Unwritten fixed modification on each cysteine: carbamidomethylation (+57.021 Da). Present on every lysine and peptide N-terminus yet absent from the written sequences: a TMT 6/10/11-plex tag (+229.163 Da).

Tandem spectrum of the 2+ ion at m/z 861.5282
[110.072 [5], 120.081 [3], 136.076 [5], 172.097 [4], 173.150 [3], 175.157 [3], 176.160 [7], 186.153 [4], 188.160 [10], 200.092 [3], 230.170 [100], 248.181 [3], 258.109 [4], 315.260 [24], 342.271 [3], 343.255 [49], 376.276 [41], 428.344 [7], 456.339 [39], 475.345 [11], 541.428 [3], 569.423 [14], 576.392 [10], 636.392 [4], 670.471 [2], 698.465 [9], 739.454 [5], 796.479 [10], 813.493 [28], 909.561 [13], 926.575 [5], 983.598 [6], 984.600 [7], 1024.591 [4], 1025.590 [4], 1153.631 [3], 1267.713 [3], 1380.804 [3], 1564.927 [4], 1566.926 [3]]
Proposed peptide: LLLEDLGYTVK (confident)
Modifications: only the fixed ones
Elemental formula: C75[13C]8H138N14[15N]2O22
Theoretical neutral mass: 1721.0381 Da
Precursor error: +2.2 ppm
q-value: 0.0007
Protein: Caspase-1 (Casp1, P29452)
Position in protein: 190-200
Neutral mass: 1721.042 Da
Order not shown by the fragments: none
Peak labels: y1+ +K at 376.28 | y2+ +V at 475.35 | y3+ +T at 576.39 | y4+ +Y at 739.45 | y5+ +G at 796.48 | y6+ +L at 909.56 | y7+ +D at 1024.59 | y8+ +E at 1153.63 | b1+ +L at 343.26 | b2+ +L at 456.34 | b3+ +L at 569.42 | b4+ +E at 698.47 | b5+ +D at 813.49 | b6+ +L at 926.58 | b7+ +G at 983.60 | a1+ at 315.26 | a2+ at 428.34 | a3+ at 541.43 | a4+ at 670.47 | immonium Y at 136.08 | tag ion at 230.17 | b7+ 13C at 984.60 | y7+ 13C at 1025.59

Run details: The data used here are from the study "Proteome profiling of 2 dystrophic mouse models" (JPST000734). Sample from Mus musculus. Recorded for this sample: strain: C57BL/6 background; material: tibialis anterior muscle; health: mixed: healthy and Duchenne muscular dystrophy models; time: 16 weeks of age; multiplexed genotypes: wild type, mdx, mdx52 (3 mice each); fraction: IEF fraction 40. Cleavage enzyme: trypsin. The measurements used Q Exactive as the mass spectrometer and HCD for fragmentation.